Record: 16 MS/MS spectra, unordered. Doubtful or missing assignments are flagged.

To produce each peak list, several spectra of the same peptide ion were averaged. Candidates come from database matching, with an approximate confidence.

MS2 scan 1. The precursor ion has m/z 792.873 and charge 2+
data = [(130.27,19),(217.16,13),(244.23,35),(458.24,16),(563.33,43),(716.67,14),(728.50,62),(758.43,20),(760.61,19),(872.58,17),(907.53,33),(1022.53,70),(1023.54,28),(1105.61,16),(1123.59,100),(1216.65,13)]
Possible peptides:
1) YGLQTDQDTSELSK (90%)
Peak labels:
ion	m/z
y(1)-NH3	130.27
y(2)-NH3	217.16
y(4)-H2O	458.24
y(5) or b(5)	563.33
y(8)	907.53
y(9)	1022.53
y(9) iso1	1023.54
y(10)-H2O	1105.61
y(10)	1123.59

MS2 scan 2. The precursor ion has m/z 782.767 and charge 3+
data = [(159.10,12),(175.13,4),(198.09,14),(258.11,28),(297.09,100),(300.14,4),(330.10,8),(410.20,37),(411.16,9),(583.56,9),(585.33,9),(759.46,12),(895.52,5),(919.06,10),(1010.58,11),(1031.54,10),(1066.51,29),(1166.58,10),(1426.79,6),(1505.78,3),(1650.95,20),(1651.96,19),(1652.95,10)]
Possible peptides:
1) VWPQ[+0.9840]AIPQFLVGHLDLLEAAK (45%)
2) VWPQAIPQ[+0.9840]FLVGHLDLLEAAK (40%)
The site of the modification is ambiguous.
Peak labels (best match):
ion	m/z
imm(W)	159.10
a(2)	258.11
y(11)++	583.56
y(7)	759.46
y(19)++	1031.54
y(10)	1066.51
y(15)	1650.95
y(15) iso1	1651.96

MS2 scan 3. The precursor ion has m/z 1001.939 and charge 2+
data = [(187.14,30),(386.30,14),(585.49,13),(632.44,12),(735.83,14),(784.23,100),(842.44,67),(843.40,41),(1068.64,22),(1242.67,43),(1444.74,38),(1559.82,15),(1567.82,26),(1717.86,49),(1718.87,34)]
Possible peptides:
1) WVSADSDSSLIDC[+57.0215]YQEK (90%)
Peak labels:
ion	m/z
y(3)-H2O	386.30
y(6)	842.44
y(6) iso1	843.40
y(8)	1068.64
y(10)	1242.67
y(12)	1444.74
y(13)	1559.82
y(15)	1717.86
y(15) iso1	1718.87

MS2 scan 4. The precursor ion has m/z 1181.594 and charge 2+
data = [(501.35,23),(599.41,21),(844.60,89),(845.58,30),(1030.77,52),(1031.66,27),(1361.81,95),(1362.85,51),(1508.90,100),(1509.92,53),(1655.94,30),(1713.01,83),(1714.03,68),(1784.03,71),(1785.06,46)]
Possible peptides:
1) YGTGSIAGFFSEDSVTLGDLVVK (90%)
Peak labels:
ion	m/z
b(10)++	501.35
y(8)	844.60
y(8) iso1	845.58
y(10)	1030.77
y(10) iso1	1031.66
y(13)	1361.81
y(13) iso1	1362.85
y(14)	1508.90
y(14) iso1	1509.92
y(15)	1655.94
y(16)	1713.01
y(16) iso1	1714.03
y(17)	1784.03
y(17) iso1	1785.06

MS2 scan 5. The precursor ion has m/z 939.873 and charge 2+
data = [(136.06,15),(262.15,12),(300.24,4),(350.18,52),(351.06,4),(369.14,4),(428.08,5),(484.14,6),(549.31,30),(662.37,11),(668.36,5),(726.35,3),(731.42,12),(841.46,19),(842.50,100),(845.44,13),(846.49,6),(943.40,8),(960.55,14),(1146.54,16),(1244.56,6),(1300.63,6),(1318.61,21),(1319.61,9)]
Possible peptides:
1) YDALGDGEDNS[+79.9663]IGTESR (98%)
Peak labels:
ion	m/z
y(2)	262.15
b(3)	350.18
b(3) iso1	351.06
y(5)	549.31
y(6)	662.37
y(7)-H3PO4	731.42
y(8)-H3PO4	845.44
y(8)-H3PO4 iso1	846.49
y(8)	943.40
y(9)-H3PO4	960.55
y(11)-H3PO4	1146.54
y(11)	1244.56
y(13)-H3PO4	1318.61
y(13)-H3PO4 iso1	1319.61

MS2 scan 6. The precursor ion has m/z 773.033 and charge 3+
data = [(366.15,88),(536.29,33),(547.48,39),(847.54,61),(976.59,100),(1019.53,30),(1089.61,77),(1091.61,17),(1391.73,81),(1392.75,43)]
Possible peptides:
1) VYSYDVAQSSQIESTGDKPDK (60%)
Peak labels:
ion	m/z
y(8)	847.54
y(9)	976.59
y(10)	1089.61
y(13)	1391.73
y(13) iso1	1392.75

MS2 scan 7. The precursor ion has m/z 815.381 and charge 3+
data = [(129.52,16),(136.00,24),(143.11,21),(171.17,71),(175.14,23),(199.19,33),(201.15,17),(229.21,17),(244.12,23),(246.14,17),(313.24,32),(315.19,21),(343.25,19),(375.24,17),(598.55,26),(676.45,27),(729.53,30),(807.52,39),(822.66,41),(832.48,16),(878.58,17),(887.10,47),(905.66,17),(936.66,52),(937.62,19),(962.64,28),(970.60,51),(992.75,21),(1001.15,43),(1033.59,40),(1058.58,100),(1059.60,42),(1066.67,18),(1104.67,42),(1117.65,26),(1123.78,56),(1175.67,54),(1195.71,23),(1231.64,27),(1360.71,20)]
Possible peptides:
1) VVNMEVEWFDHPENSSGAIGAR (99%)
Peak labels:
ion	m/z
a(2)	171.17
y(1)	175.14
b(2)	199.19
y(2)-NH3	229.21
y(5)++	244.12
y(2)	246.14
b(3)	313.24
y(12)++	598.55
y(14)++	729.53
y(15)++	822.66
y(9)	832.48
y(16)++	887.10
y(17)++	936.66
b(17)-H2O++	970.60
y(18)++	1001.15
y(11)	1058.58
y(11) iso1	1059.60
y(19)++	1066.67
y(20)++	1123.78
y(12)	1195.71
b(10)-H2O	1231.64

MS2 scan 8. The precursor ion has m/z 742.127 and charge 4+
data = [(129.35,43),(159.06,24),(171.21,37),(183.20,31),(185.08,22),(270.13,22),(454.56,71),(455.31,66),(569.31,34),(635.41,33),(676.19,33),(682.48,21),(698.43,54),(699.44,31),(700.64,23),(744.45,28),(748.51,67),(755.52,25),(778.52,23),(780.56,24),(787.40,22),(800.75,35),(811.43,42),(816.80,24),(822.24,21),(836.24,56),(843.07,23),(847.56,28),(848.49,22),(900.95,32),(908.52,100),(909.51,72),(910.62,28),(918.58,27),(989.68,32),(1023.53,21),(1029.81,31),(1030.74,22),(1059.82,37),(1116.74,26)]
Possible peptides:
1) VVDLAHLVAAKWPGAAAAGSGDPLEDFC[+57.0215]K (99%)
Peak labels:
ion	m/z
imm(W)	159.06
a(2)	171.21
y(4)	569.31
b(6)	635.41
y(5)	698.43
y(5) iso1	699.44
b(7)	748.51
b(16)++	800.75
y(6)	811.43
b(17)++	836.24
b(8)	847.56
y(7)	908.52
y(7) iso1	909.51
b(9)	918.58
b(10)	989.68
y(8)	1023.53
b(22)++	1029.81
y(21)++	1059.82

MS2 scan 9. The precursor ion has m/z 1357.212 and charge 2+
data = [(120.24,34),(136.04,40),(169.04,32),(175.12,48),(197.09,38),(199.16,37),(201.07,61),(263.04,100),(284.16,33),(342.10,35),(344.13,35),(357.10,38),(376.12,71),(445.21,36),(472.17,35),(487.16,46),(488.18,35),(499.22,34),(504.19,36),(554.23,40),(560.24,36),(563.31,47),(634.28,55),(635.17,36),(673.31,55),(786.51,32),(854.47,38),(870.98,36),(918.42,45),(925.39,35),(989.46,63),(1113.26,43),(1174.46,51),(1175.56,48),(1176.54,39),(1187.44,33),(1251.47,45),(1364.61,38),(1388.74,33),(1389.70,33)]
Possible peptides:
1) VYLLPNFQFVQIYVAGVQAPSM[+15.9949]GR (90%)
Peak labels:
ion	m/z
imm(F)	120.24
imm(Y)	136.04
y(1)	175.12
b(2)	263.04
b(3)	376.12
y(5)	563.31
y(6)	634.28
y(9)	918.42
y(10)	989.46
y(20)++	1113.26
y(12)	1251.47
y(13)	1364.61

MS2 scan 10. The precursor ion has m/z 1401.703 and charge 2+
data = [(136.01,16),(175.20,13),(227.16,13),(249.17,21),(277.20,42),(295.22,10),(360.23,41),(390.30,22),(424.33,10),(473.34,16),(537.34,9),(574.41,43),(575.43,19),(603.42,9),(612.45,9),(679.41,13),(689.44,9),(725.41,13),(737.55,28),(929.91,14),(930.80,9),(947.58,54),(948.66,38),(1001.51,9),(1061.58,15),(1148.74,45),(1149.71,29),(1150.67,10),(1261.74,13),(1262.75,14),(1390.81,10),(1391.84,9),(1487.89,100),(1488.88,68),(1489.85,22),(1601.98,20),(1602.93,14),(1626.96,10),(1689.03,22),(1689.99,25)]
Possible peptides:
1) YLLFFSDDLSNPEISNPLYTLGQR (99%)
Peak labels:
ion	m/z
y(1)	175.20
a(2)	249.17
b(2)	277.20
y(3)	360.23
b(3)	390.30
y(4)	473.34
b(4)	537.34
y(5)	574.41
y(5) iso1	575.43
y(6)	737.55
y(8)	947.58
y(8) iso1	948.66
b(8)	1001.51
y(9)	1061.58
y(10)	1148.74
y(10) iso1	1149.71
y(11)	1261.74
y(12)	1390.81
y(12) iso1	1391.84
y(13)	1487.89
y(13) iso1	1488.88
y(14)	1601.98
y(14) iso1	1602.93
y(15)	1689.03
y(15) iso1	1689.99

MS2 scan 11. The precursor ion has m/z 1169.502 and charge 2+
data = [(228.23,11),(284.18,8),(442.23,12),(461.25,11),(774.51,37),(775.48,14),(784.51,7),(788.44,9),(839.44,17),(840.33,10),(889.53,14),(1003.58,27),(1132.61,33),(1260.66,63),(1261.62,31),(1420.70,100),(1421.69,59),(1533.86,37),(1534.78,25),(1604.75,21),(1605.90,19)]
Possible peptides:
1) WSWNC[+57.0215]AIC[+57.0215]GAENDLSADAAAR (90%)
Peak labels:
ion	m/z
y(2)-H2O	228.23
b(3)-H2O	442.23
y(8)	774.51
y(8) iso1	775.48
b(6)-NH3	788.44
y(9)	889.53
y(10)	1003.58
y(11)	1132.61
y(13)	1260.66
y(13) iso1	1261.62
y(14)	1420.70
y(14) iso1	1421.69
y(15)	1533.86
y(15) iso1	1534.78
y(16)	1604.75
y(16) iso1	1605.90

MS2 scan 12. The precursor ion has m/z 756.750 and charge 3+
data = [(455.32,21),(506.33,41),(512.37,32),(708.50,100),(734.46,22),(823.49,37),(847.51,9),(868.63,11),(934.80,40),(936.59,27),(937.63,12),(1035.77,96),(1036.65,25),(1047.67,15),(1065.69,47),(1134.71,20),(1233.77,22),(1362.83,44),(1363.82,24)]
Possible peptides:
1) VVLENRPGLSPAVLDPVGHDLA (90%)
Peak labels:
ion	m/z
y(4)	455.32
y(5)	512.37
y(7)	708.50
y(8)	823.49
b(8)-H2O	847.51
y(9)	936.59
y(9) iso1	937.63
y(20)++ or y(10)	1035.77
b(10)-H2O	1047.67
b(10)	1065.69
a(11)	1134.71
b(12)	1233.77

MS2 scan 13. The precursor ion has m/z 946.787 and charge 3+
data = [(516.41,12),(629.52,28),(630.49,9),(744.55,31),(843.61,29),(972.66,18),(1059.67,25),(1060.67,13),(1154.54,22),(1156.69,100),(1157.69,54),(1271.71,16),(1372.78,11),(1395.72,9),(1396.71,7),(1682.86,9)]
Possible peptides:
1) YELDGFHYEIQATDPSEVDIEVLR (90%)
Peak labels:
ion	m/z
y(4)	516.41
y(5)	629.52
y(5) iso1	630.49
y(6)	744.55
y(7)	843.61
y(8)	972.66
y(9)	1059.67
y(9) iso1	1060.67
b(9)	1154.54
y(10)	1156.69
y(10) iso1	1157.69
y(11)	1271.71
y(12)	1372.78
b(11)	1395.72
b(11) iso1	1396.71
b(14)	1682.86

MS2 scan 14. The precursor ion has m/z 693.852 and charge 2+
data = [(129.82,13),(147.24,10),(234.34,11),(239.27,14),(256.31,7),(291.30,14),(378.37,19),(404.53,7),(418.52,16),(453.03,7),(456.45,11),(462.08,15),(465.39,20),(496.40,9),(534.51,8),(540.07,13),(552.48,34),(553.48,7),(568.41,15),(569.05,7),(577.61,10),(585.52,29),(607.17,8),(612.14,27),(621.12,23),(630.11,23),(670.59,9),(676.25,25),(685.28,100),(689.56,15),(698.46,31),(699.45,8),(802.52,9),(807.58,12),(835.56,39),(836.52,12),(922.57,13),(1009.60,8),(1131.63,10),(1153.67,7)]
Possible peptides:
1) VRAEELHSSSGSK (99%)
Peak labels:
ion	m/z
y(1)	147.24
y(2)	234.34
b(2)-NH3	239.27
b(2)	256.31
y(3)	291.30
y(4)	378.37
b(7)++	418.52
b(8)-H2O++	453.03
b(4)	456.45
b(8)++	462.08
y(5)	465.39
y(6)-H2O	534.51
y(6)	552.48
y(6) iso1	553.48
b(5)-NH3	568.41
b(11)++	577.61
b(5)	585.52
b(12)++	621.12
a(6)	670.59
parent-H2O++	685.28
y(7)	689.56
b(6)	698.46
b(6) iso1	699.45
y(8)	802.52
a(7)	807.58
b(7)	835.56
b(7) iso1	836.52
b(8)	922.57
b(9)	1009.60
y(11)	1131.63
b(11)	1153.67

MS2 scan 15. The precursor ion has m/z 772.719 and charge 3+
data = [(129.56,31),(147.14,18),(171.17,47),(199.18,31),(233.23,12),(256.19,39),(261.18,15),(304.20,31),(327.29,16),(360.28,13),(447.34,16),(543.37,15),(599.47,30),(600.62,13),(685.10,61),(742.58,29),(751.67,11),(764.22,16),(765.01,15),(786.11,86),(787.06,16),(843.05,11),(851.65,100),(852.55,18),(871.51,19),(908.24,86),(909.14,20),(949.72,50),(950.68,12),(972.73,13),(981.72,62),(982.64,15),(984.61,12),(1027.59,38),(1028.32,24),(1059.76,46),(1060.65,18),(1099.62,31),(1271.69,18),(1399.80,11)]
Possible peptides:
1) VVGVM[+15.9949]LMSDGQQNRGEPAANVK (95%)
Peak labels:
ion	m/z
y(1)	147.14
a(2)	171.17
b(2)	199.18
b(3)	256.19
a(4)	327.29
y(3)	360.28
y(6)	599.47
y(6) iso1	600.62
y(13)++	685.10
y(14)++	742.58
y(15)++	786.11
y(16)++	851.65
y(17)++ or b(17)++	908.24
y(18)-H2O++	972.73
y(18)++	981.72
y(20)++	1059.76

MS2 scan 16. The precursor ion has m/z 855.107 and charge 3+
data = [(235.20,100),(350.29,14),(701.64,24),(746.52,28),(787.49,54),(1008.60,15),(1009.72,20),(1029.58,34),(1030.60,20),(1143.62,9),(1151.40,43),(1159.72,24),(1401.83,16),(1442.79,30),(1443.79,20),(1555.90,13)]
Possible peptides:
1) YVPDALIVHIGDQIEIFSN[+0.9840]GAYK (90%)
Peak labels:
ion	m/z
a(2)	235.20
y(7)	787.49
b(9)	1008.60
y(18)++	1009.72
y(9)	1029.58
y(9) iso1	1030.60
y(21)++	1151.40
y(13)	1442.79
y(13) iso1	1443.79
y(14)	1555.90

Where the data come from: Taxonomy: Zea mays. Peptides were fragmented with HCD. MS2 resolution: low (0.5 m/z tolerance).